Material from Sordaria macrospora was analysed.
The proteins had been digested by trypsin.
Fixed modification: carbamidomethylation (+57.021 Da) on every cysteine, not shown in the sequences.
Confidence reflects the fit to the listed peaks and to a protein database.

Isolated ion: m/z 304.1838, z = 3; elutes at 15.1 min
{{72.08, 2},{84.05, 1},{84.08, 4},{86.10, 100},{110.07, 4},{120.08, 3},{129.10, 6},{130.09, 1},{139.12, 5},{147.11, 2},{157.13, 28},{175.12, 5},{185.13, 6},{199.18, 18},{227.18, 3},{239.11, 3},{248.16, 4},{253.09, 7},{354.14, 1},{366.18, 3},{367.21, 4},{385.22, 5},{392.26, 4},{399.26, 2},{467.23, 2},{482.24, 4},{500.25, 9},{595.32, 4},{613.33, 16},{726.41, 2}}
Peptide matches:
- ALLLDHTK (prob. 0.99)
Modified residues: none; Calculated monoisotopic mass: 909.5284 Da; Error: +1.3 ppm; Share of listed intensity explained: 92%; Bond coverage: 6 of 7; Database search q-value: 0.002; Source protein: RRM domain-containing protein (SMACR_00702, A0A8S8ZWS9); Protein positions: 55-62; Species: Sordaria macrospora; Precursor neutral mass: 909.530 Da; Specificity: one end was not made by the enzyme; Order taken from the database: A1-L2
Fragment assignments: 84.08 is imm(K-NH3); 86.10 is imm(L/I); 110.07 is imm(H); 129.10 is y1-H2O; 130.09 is y1-NH3; 147.11 is y1; 157.13 is a2; 185.13 is b2; 199.18 is int(LL-CO); 227.18 is int(LL); 239.11 is int(HT); 248.16 is y2; 253.09 is int(DH); 354.14 is int(DHT); 366.18 is int(LDH); 367.21 is y3-H2O; 385.22 is y3; 467.23 is int(LDHT); 482.24 is y4-H2O; 500.25 is y4; 595.32 is y5-H2O; 613.33 is y5; 726.41 is y6